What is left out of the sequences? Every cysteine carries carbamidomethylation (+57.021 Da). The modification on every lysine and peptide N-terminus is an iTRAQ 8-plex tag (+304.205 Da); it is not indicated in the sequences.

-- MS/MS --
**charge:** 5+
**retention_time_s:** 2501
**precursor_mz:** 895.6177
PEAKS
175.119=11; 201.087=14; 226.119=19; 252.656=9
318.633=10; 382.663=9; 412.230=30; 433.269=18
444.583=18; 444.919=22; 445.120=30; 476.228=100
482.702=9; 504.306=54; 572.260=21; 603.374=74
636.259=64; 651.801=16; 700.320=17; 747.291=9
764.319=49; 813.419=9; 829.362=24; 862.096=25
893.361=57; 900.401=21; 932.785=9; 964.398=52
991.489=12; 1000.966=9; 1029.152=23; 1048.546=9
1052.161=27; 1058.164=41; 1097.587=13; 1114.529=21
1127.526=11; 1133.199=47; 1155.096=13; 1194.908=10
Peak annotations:
m/z 175.119: y1
m/z 201.087: internal-AE
m/z 226.119: internal-PAG
m/z 318.633: y5^2+
m/z 382.663: y6^2+
m/z 412.230: y4-64
m/z 433.269: b1
m/z 476.228: y4
m/z 482.702: y8^2+
m/z 504.306: b2
m/z 572.260: y5-64
m/z 603.374: b3
m/z 636.259: y5
m/z 651.801: y12^2+
m/z 700.320: y6-64
m/z 747.291: y6-17
m/z 764.319: y6
m/z 829.362: y7-64
m/z 862.096: b21^3+
m/z 893.361: y7
m/z 900.401: y8-64
m/z 932.785: b23^3+
m/z 964.398: y8
m/z 1029.152: b26^3+
m/z 1058.164: b27^3+
m/z 1097.587: b18^2+
m/z 1133.199: b30^3+
m/z 1155.096: b19^2+
Peptide matches:
- QAVPSIGSQANSEDRHLVDQM[Oxidation]PDSSDSPAGLAEQCPGM[Oxidation]R	90%
Precursor error: -0.4 ppm; Share of listed intensity explained: 82%; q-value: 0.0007; Protein: Cyclin-dependent kinase inhibitor 1B (Cdkn1b, A0ABK0LCD0); Location: 129-167; Measured neutral mass: 4473.052 Da; Order taken from the database: P4-V18, Q20-M21, P22-D23, S24-D26, P28-G30, P36-M38

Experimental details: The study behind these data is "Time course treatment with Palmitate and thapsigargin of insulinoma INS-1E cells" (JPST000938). Organism of origin: Rattus rattus. Protease: trypsin. Which instrument and fragmentation? LTQ Orbitrap Velos and HCD.